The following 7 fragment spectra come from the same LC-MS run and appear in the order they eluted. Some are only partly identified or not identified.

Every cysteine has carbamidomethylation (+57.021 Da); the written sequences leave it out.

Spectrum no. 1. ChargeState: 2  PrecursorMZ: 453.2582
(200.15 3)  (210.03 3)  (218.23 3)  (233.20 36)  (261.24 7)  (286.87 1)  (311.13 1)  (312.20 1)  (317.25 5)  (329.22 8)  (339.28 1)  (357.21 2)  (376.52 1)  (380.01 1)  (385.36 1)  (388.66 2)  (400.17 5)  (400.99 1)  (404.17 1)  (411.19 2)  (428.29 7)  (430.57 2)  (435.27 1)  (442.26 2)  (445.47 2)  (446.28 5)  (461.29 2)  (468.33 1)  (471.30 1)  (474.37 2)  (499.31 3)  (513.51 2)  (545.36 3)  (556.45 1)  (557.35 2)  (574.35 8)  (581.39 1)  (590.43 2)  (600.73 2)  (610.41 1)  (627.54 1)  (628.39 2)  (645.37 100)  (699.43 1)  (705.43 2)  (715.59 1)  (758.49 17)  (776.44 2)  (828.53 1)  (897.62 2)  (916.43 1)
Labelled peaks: y2 +AK = 218.23, y3 +V = 317.25, y4 +E = 446.28, y5 +Q = 574.35, y6 +A = 645.37, y7 +I = 758.49, b2 +FI = 261.24, y2-H2O = 200.15, y4-H2O = 428.29, y5-NH3 = 557.35, b4-H2O = 442.26, a2 = 233.20
Plausible peptides:
1. FIAQEVAK (very high, 98%)
Intensity explained: 74%
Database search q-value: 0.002

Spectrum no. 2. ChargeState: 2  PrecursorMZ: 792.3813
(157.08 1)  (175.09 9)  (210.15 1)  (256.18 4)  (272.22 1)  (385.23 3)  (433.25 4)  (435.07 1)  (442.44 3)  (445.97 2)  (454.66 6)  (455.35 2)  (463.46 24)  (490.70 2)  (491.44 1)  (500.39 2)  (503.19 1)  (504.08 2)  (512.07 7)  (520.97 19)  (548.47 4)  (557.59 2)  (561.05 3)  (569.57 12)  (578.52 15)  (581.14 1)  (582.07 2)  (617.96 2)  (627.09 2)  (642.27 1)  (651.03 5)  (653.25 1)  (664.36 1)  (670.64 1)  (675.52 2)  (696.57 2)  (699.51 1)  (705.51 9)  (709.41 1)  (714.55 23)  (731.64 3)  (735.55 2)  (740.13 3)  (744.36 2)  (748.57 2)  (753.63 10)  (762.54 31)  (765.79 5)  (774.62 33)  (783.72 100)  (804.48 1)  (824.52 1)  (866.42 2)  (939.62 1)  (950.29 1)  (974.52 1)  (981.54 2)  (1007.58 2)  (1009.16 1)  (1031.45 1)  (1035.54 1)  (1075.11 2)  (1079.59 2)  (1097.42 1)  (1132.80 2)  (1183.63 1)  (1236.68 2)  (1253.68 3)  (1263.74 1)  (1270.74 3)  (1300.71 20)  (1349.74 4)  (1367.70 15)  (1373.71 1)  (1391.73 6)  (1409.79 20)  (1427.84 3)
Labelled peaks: no assignments
Plausible peptides: no reliable match

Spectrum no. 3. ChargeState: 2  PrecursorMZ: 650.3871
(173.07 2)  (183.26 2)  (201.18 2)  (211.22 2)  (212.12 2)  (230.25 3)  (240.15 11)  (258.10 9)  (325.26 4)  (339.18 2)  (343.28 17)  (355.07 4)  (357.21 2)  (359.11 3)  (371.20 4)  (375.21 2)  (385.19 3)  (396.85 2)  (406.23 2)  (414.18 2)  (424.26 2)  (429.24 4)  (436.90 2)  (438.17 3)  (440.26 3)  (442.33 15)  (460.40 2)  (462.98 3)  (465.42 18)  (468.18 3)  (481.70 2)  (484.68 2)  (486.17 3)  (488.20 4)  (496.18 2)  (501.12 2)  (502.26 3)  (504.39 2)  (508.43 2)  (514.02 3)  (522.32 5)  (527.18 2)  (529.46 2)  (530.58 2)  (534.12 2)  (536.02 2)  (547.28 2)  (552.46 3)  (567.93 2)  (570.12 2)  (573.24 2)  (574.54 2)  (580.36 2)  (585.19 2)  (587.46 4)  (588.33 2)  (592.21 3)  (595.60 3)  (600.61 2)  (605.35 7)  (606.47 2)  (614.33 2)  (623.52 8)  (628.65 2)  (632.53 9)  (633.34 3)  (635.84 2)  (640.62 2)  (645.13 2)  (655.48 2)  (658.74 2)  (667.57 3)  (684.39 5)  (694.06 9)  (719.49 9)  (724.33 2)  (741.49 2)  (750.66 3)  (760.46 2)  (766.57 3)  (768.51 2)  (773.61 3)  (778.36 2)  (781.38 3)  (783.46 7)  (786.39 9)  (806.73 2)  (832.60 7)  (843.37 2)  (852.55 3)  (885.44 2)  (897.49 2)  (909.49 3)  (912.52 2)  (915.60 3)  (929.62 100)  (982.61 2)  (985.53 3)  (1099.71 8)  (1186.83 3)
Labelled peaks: y4 = 442.33, y5 +Y = 605.35, y6 +N = 719.49, y7 +L = 832.60, y8 +P = 929.62, y8^2 = 465.42, y10 +GI = 1099.71, y11 +S = 1186.83, b3 +LSG = 258.10, b4 +I = 371.20, b5 +P = 468.18, y4-H2O = 424.26, y5-H2O = 587.46, b3-H2O = 240.15, a3 = 230.25, a4 = 343.28, a5 = 440.26, y5+i = 606.47
Plausible peptides:
1. LSGIPLNYPVVK (very high, 98%)
Intensity explained: 50%
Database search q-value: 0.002

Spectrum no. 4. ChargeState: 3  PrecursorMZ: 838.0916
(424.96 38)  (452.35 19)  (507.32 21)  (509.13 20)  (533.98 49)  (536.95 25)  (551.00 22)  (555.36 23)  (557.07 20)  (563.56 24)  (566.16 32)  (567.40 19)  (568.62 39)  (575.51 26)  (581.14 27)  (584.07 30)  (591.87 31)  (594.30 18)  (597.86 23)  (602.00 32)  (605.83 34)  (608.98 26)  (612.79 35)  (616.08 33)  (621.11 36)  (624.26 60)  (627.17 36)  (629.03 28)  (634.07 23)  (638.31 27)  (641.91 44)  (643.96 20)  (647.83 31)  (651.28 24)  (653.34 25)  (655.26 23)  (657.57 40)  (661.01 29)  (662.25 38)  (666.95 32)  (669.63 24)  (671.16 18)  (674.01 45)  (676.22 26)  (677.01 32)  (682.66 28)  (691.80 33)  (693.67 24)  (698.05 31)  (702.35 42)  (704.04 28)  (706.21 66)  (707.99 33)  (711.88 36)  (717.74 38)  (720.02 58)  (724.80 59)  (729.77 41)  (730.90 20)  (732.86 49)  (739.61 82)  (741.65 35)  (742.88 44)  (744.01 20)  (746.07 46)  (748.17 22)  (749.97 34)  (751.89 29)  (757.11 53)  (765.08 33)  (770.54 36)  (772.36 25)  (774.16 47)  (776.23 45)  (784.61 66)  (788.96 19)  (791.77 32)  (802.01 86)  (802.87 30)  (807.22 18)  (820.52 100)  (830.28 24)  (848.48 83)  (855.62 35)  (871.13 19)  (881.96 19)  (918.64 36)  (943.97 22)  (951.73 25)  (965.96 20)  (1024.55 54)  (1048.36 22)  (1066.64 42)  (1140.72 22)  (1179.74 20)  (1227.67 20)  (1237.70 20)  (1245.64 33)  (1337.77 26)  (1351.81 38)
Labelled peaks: y4 = 452.35, y8 = 848.48, y10 +EA = 1048.36, b9 = 951.73, b10 +D = 1066.64, b10^2 = 533.98, b11 +L = 1179.74, b13 +GD = 1351.81, b14^2 +L = 732.86
Plausible peptides:
1. IVDPRDLAADLGDLEAPGLEM[Oxidation]GTK (moderate, 80%)

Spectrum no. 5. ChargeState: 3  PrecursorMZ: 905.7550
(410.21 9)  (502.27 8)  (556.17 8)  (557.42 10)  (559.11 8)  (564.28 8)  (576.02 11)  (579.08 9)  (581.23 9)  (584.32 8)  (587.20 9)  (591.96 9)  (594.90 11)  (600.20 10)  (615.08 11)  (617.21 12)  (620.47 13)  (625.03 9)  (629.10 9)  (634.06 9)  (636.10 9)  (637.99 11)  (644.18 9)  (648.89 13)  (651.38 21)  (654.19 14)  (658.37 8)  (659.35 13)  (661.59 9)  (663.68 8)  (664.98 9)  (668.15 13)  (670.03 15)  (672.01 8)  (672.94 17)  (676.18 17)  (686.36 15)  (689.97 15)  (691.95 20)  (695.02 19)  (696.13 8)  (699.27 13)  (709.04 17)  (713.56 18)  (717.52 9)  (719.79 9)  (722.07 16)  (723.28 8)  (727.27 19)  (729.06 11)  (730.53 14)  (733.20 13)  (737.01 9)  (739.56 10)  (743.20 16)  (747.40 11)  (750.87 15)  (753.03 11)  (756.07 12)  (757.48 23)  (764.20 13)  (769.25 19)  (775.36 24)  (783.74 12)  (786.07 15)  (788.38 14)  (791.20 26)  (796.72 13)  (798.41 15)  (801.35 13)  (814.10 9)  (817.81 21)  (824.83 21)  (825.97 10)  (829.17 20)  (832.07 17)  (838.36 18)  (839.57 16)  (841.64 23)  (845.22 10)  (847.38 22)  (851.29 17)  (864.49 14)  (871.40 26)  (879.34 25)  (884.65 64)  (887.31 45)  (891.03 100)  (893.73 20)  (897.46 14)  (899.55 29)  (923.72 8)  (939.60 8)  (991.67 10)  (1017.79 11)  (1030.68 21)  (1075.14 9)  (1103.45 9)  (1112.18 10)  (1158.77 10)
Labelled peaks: no assignments
Plausible peptides: unassigned

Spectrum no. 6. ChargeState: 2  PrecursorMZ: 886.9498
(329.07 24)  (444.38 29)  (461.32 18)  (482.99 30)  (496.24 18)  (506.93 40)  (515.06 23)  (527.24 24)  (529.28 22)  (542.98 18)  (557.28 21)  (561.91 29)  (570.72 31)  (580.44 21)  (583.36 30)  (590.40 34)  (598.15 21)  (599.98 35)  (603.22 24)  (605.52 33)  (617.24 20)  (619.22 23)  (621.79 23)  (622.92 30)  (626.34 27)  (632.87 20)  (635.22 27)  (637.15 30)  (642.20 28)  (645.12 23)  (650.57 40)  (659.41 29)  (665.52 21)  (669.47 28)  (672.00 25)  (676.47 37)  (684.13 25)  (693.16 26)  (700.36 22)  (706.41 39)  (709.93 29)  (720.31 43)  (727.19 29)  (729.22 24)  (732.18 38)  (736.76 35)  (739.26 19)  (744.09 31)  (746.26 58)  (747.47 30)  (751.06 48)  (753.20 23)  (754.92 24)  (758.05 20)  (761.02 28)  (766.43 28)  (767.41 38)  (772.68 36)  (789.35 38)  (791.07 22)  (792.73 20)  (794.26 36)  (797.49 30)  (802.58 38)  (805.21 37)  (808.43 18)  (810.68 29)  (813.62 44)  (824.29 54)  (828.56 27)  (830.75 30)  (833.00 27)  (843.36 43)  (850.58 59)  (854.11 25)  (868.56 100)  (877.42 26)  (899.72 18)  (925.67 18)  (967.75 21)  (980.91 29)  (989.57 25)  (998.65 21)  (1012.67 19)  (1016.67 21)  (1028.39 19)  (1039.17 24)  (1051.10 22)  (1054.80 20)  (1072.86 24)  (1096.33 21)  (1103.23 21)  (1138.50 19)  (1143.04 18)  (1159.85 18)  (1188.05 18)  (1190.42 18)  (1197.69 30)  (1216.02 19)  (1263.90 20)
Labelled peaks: no assignments
Plausible peptides: unknown

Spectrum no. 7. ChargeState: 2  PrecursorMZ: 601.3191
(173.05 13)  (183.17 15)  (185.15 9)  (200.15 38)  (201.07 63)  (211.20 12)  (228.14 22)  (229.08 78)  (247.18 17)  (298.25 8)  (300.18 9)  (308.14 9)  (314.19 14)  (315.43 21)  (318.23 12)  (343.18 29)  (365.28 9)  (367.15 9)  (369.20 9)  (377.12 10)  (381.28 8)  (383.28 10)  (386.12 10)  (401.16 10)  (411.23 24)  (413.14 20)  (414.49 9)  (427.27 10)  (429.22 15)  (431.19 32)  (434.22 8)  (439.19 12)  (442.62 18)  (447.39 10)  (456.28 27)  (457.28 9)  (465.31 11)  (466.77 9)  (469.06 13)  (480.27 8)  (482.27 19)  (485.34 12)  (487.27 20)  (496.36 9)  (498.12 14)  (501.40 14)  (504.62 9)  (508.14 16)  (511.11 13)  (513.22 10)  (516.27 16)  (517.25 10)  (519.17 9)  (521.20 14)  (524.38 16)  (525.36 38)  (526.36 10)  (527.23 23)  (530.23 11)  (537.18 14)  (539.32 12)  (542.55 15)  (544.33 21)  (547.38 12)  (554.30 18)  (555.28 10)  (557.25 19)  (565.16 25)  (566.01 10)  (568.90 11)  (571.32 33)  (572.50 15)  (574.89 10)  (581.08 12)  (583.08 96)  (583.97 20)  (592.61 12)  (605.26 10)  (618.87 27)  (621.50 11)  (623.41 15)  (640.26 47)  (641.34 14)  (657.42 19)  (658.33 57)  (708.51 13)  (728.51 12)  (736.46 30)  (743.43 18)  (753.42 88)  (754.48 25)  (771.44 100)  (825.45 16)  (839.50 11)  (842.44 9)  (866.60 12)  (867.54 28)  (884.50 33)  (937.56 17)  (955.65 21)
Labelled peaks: no assignments
Plausible peptides: unidentified

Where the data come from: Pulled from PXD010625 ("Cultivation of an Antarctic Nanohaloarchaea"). Sample details: run type: fraction series; organism: Candidatus Nanohaloarchaeum antarcticus with Halorubrum lacusprofundi (enrichment co-culture); material: cells (whole cell protein extract); extract: SDS-PAGE gel slice, in-gel trypsin digest; fraction: gel slice 175-315 kDa. The peptides come from proteins digested with trypsin. Measured on Orbitrap Fusion Lumos. The fragment scans are low resolution (about ±0.5 m/z).